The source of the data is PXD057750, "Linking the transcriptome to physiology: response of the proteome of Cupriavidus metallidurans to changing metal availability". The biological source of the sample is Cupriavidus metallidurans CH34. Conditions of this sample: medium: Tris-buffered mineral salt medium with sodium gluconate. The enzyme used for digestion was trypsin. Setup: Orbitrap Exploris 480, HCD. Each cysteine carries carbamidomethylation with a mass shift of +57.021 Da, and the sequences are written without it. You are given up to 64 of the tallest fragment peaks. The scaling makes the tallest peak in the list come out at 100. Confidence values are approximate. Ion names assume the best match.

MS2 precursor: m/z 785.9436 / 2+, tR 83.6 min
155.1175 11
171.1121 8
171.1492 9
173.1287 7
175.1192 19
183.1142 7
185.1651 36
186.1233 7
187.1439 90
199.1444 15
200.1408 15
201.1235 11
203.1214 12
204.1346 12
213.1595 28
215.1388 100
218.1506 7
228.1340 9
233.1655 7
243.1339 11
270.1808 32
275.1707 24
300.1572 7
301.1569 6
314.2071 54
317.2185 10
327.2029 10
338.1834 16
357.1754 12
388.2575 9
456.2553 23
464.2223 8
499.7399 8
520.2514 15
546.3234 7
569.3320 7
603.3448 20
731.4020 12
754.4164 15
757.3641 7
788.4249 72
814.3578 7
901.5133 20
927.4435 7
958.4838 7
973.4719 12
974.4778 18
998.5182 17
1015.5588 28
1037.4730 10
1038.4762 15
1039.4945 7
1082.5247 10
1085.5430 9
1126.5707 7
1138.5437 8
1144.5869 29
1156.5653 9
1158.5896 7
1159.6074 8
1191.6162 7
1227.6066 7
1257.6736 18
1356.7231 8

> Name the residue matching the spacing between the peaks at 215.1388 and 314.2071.
The residue matching the gap of 99.0683 is valine (V), residue mass 99.0684.

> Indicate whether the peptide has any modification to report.
Nope.

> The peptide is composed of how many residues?
The peptide is 17 residues long.

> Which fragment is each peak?
218.1506 y2, 275.1707 y3, 388.2575 y4, 546.3234 y6, 603.3448 y7, 731.4020 y9, 788.4249 y10, 901.5133 y11, 1015.5588 y12, 1144.5869 y13, 1257.6736 y14, 215.1388 b2, 314.2071 b3, 200.1408 y2-H2O, 201.1235 y2-NH3, 998.5182 y12-NH3, 1126.5707 y13-H2O, 187.1439 a2, 171.1121 LG internal, 185.1651 IV-CO internal, 213.1595 IV internal, 228.1340 NL internal, 243.1339 IE internal, 357.1754 IEN internal

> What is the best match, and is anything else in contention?
TIVIENLGGAGGTIGAK
Confidence: 0.99

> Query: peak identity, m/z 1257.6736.
You are looking at y14 at m/z 1257.6736, which corresponds to the last 14 residues (IENLGGAGGTIGAK), charge 1+.

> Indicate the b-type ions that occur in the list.
b2 and b3.

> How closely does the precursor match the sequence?
The expected m/z is 785.9436, making the error 0.0 ppm.